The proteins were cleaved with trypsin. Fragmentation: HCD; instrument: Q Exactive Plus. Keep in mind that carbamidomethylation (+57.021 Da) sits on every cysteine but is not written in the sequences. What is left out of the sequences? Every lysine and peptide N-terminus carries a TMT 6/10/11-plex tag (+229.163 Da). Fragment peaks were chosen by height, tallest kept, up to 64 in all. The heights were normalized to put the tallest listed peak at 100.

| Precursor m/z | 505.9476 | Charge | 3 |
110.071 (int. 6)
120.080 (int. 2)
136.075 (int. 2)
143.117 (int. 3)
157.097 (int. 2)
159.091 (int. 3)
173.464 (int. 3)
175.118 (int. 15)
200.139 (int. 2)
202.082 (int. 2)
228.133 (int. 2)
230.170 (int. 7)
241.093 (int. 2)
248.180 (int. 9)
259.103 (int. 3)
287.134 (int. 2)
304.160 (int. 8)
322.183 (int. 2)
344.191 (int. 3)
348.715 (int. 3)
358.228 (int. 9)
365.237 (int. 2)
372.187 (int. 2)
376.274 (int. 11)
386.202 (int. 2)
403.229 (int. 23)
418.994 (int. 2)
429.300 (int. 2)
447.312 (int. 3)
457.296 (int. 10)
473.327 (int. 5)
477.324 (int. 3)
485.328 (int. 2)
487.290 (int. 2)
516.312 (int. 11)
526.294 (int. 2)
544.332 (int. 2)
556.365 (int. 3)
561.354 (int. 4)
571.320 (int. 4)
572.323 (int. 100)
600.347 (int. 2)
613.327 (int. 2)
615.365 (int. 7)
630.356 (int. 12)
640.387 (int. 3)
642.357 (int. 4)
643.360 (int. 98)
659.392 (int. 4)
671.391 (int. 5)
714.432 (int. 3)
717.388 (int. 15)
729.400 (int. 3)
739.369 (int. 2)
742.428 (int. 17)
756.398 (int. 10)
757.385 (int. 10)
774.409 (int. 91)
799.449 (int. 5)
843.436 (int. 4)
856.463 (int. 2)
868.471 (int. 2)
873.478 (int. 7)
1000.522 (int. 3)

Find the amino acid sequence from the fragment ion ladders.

Precursor at m/z 505.9476 and 3+, hence neutral mass 1514.821 Da.

y series from the C-terminal end, starting value H2O + H+ (19.018):
y1 175.118: +156.100 = R
y2 304.160: +129.042 = E
y3 403.229: +99.069 = V
y4 516.312: +113.083 = L/I
y5 630.356: +114.044 = N
y6 717.388: +87.032 = S
y7 774.409: +57.021 = G
y8 873.478: +99.069 = V
The last y ion falls 642.35 short of MH+, which corresponds to an unresolved gap

Series: b; read from: N-terminus; start: a proton (1.007):
b 358.228: +357.221 = a gap consistent with Q, or A + G, after taking off the terminal +229.16
b 457.296: +99.068 = V
b 572.323: +115.027 = D
b 643.360: +71.037 = A
b 742.428: +99.068 = V
b 799.449: +57.021 = G
b 1000.522: +201.073 = a gap consistent with N + S

Together the steps give [357.221 Da]VDAVGSNLVER, with each open stretch written as its mass. L stands for leucine or isoleucine, which have the same mass.

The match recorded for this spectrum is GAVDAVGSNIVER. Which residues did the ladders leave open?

(tmt)-GA accounts for the 357.221 gap (calc. 357.222).
Peptide mass: 1514.826 Da (calculated).

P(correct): 99%
Peak assignments: 572.323 b4, 643.360 b5, 774.409 y7, 403.229 y3, 742.428 b6, 717.388 y6, 175.118 y1, 630.356 y5, 516.312 y4, 757.385 y7-NH3, 756.398 y7-H2O, 457.296 b3, 358.228 b2, 304.160 y2, 230.170 cleaved tag, 873.478 y8, 615.365 a5, 799.449 b7, 259.103 int(GSN), 714.432 a6, 1000.522 b9, 613.327 y5-NH3, 372.187 int(GSNI), 202.082 int(SN), 200.139 int(NI-CO), 868.471 b8-H2O, 429.300 a3, 544.332 a4, 287.134 y2-NH3, 157.097 int(VG), 241.093 int(GSN-H2O), 386.202 y3-NH3, 228.133 int(NI)